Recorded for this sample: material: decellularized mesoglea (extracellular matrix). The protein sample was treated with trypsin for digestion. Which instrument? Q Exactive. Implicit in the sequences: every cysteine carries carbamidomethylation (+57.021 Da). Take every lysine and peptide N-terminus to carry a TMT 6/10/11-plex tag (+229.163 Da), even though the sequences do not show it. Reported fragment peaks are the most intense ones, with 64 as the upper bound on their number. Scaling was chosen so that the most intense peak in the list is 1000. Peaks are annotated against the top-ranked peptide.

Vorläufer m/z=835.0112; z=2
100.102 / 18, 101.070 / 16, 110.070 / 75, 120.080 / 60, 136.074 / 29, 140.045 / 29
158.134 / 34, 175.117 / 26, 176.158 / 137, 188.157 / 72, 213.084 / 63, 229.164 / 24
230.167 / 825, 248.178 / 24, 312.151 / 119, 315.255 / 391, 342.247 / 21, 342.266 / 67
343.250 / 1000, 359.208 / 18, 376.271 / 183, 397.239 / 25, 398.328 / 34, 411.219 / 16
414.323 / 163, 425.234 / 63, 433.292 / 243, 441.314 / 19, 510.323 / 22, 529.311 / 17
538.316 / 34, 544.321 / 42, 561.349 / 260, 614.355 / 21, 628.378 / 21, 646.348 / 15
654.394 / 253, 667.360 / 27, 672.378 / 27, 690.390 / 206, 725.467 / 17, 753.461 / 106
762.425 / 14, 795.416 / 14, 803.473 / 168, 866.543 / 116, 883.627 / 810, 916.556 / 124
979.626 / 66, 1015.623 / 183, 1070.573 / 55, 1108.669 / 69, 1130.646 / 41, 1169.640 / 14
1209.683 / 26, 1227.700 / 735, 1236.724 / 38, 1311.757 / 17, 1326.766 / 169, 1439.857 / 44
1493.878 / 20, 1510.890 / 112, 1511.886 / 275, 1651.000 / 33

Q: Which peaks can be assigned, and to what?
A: 376.271 = y1 +K, 433.292 = y2 +G, 561.349 = y3 +Q, 690.390 = y4 +E, 803.473 = y5 +L, 916.556 = y6 +L, 1015.623 = y7 +V, 1130.646 = y8 +D, 1227.700 = y9 +P, 614.355 = y9²⁺, 1326.766 = y10 +V, 343.250 = b1 +I, 654.394 = b4 +VPD, 753.461 = b5 +V, 866.543 = b6 +L, 979.626 = b7 +L, 1108.669 = b8 +E, 1236.724 = b9 +Q, 544.321 = y3-NH3, 672.378 = y4-H2O, 1209.683 = y9-H2O, 315.255 = a1, 414.323 = a2, 725.467 = a5, 213.084 = PD internal, 312.151 = VPD internal, 411.219 = VPDV internal, 425.234 = PDVL internal, 538.316 = PDVLL internal, 667.360 = PDVLLE internal, 101.070 = Q immonium, 230.167 = tag ion

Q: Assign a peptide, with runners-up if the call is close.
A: IVPDVLLEQGK
Reliability: almost certain
Other possibilities: -

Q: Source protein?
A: Citrate synthase (NEMVEDRAFT_v1g82156, A7RI62), residues 351 to 361.

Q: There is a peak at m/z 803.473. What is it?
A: m/z 803.473 is identified as y5, representing the last 5 residues (LEQGK), charge 1+.

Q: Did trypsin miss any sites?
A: No site was missed.

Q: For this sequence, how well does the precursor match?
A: Error in ppm: -8.9 (calculated m/z 835.0187).